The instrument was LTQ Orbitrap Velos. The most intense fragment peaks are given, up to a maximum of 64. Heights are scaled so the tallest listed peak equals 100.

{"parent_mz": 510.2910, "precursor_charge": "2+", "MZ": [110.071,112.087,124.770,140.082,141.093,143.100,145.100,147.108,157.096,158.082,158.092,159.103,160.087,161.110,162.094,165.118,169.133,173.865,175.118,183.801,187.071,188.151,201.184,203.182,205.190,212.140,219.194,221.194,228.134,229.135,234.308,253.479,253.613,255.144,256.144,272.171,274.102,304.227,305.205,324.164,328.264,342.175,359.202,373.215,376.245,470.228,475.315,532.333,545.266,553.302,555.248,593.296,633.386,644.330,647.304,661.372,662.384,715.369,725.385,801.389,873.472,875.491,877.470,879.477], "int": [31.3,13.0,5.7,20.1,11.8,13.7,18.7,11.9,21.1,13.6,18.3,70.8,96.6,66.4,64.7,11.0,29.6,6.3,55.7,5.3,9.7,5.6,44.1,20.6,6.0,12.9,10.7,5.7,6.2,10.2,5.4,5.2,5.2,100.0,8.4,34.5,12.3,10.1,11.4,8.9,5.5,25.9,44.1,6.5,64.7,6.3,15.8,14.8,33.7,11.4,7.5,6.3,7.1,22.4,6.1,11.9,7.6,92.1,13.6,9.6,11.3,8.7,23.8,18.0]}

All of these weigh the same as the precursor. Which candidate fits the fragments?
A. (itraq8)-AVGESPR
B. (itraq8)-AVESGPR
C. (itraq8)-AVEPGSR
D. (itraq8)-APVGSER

Best fit: A

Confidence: firm, 99%
Fragment ions: {"112.087": "imm(R-NH3)", "158.092": "y1-NH3+", "175.118": "y1+", "255.144": "y2-NH3+", "256.144": "y2-NH3+ isotope", "272.171": "y2+", "274.102": "GES internal", "342.175": "y3-NH3+", "359.202": "y3+", "376.245": "b1+", "470.228": "y4-H2O+", "475.315": "b2+", "532.333": "b3+", "545.266": "y5+", "633.386": "a4+", "644.330": "y6+", "661.372": "b4+", "662.384": "b4+ isotope"}